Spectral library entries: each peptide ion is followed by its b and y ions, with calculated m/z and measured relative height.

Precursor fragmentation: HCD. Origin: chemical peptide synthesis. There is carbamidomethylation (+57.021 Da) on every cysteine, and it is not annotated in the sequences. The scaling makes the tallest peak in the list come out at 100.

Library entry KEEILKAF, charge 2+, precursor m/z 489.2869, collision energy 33
258.145:19 <b2>
296.197:6 <y5++>
365.218:53 <y3>
387.187:12 <b3>
478.302:34 <y4>
500.271:22 <b4>
591.386:19 <y5>
613.356:16 <b5>
720.429:62 <y6>
849.472:100 <y7>

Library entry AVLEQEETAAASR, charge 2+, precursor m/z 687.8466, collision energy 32
171.113:100 <b2>
175.119:12 <y1>
262.151:24 <y2>
284.197:48 <b3>
333.188:32 <y3>
353.180:3 <y7++>
404.225:44 <y4>
413.239:16 <b4>
475.262:46 <y5>
481.731:9 <y9++>
541.298:4 <b5>
576.310:70 <y6>
602.794:3 <y11++>
705.353:77 <y7>
799.383:1 <b7>
834.395:99 <y8>
962.454:95 <y9>
1091.496:73 <y10>
1204.580:37 <y11>

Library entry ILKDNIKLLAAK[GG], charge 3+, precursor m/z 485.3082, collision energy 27
227.175:67 <b2>
258.661:1 <y4++>
261.156:87 <y1>
315.203:1 <y5++>
332.193:41 <y2>
349.216:1 <b6++>
355.270:6 <b3>
403.230:33 <y3>
413.263:15 <b7++>
435.792:4 <y7++>
469.805:32 <b8++>
470.297:43 <b4>
492.814:9 <y8++>
516.314:13 <y4>
526.347:22 <b9++>
561.866:32 <b10++>
584.340:18 <b5>
597.384:59 <b11++>
614.375:100 <y10++>
629.398:11 <y5>
697.424:40 <b6>
757.493:6 <y6>
825.519:24 <b7>
870.577:2 <y7>
938.603:11 <b8>
984.620:3 <y8>
1051.687:4 <b9>
1099.647:3 <y9>
1122.724:3 <b10>

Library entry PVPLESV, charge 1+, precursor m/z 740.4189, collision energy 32
118.086:6 <y1>
197.128:14 <b2>
205.118:5 <y2>
294.181:8 <b3>
334.161:11 <y3>
407.265:4 <b4>
447.245:3 <y4>
536.308:6 <b5>
544.298:100 <y5>
623.340:2 <b6>
643.366:4 <y6>

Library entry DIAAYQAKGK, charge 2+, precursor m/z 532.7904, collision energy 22
147.113:4 <y1>
204.134:15 <y2>
229.118:55 <b2>
300.155:40 <b3>
332.229:4 <y3>
347.698:1 <y6++>
371.193:25 <b4>
383.216:4 <y7++>
403.266:9 <y4>
418.735:100 <y8++>
475.277:22 <y9++>
531.325:17 <y5>
534.256:6 <b5>
662.314:4 <b6>
694.388:43 <y6>
733.352:6 <b7>
765.425:41 <y7>
836.462:84 <y8>
861.446:3 <b8>
918.468:3 <b9>

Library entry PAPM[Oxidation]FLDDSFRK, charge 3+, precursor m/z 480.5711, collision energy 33
147.113:7 <y1>
169.097:48 <b2>
225.645:3 <y3++>
266.150:5 <b3>
269.161:37 <y4++>
303.214:7 <y2>
326.674:25 <y5++>
384.188:10 <y6++>
413.185:53 <b4>
440.730:6 <y7++>
450.282:19 <y3>
514.264:15 <y8++>
537.314:54 <y4>
560.254:56 <b5>
587.782:18 <y9++>
636.308:69 <y10++>
652.341:54 <y5>
671.827:9 <y11++>
673.338:3 <b6>
767.368:100 <y6>
788.365:1 <b7>
880.452:28 <y7>
1027.521:41 <y8>
1174.556:6 <y9>

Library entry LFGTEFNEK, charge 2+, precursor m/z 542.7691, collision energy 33
147.113:5 <y1>
261.160:14 <b2>
276.155:5 <y2>
318.181:3 <b3>
390.198:17 <y3>
486.227:2 <y8++>
537.267:20 <y4>
666.309:12 <y5>
767.357:11 <y6>
824.378:100 <y7>
971.447:28 <y8>

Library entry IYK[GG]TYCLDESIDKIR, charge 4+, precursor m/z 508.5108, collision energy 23
175.119:2 <y1>
208.653:1 <y3++>
260.150:2 <b3++>
266.166:1 <y4++>
277.155:17 <b2>
310.674:2 <b4++>
322.708:1 <y5++>
363.536:2 <y9+++>
366.224:4 <y6++>
392.205:10 <b5++>
416.298:3 <y3>
416.880:12 <y10+++>
430.745:10 <y7++>
471.234:8 <y11+++>
472.221:10 <b6++>
488.259:43 <y8++>
504.917:4 <y12+++>
519.293:4 <b3>
528.763:2 <b7++>
531.325:6 <y4>
544.801:80 <y9++>
585.630:91 <y13+++>
620.340:7 <b4>
624.816:95 <y10++>
639.984:100 <y14+++>
706.348:18 <y11++>
731.441:4 <y6>
756.872:10 <y12++>
783.404:6 <b5>
860.484:2 <y7>
943.434:3 <b6>
975.511:3 <y8>

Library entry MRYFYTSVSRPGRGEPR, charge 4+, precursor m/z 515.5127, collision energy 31
175.119:18 <y1>
272.172:85 <y2>
288.149:5 <b2>
384.709:5 <y7++>
433.569:3 <y12+++>
458.236:3 <y4>
487.923:5 <y13+++>
506.276:8 <y9++>
534.605:5 <b13+++>
536.946:8 <y14+++>
555.810:5 <y10++>
591.301:41 <y15+++>
596.626:100 <b15+++>
598.281:21 <b4>
646.316:3 <b10++>
649.850:5 <y12++>
723.353:5 <b12++>
761.344:8 <b5>

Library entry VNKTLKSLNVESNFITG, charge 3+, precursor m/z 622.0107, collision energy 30
177.087:100 <y2>
214.119:11 <b2>
290.171:3 <y3>
342.214:4 <b3>
443.261:5 <b4>
549.338:4 <b10++>
556.345:7 <b5>
613.859:9 <b11++>
657.375:8 <b12++>
684.440:4 <b6>
714.396:60 <b13++>
787.930:44 <b14++>
844.473:4 <b15++>
884.556:2 <b8>
998.599:3 <b9>
1097.668:4 <b10>
1427.785:2 <b13>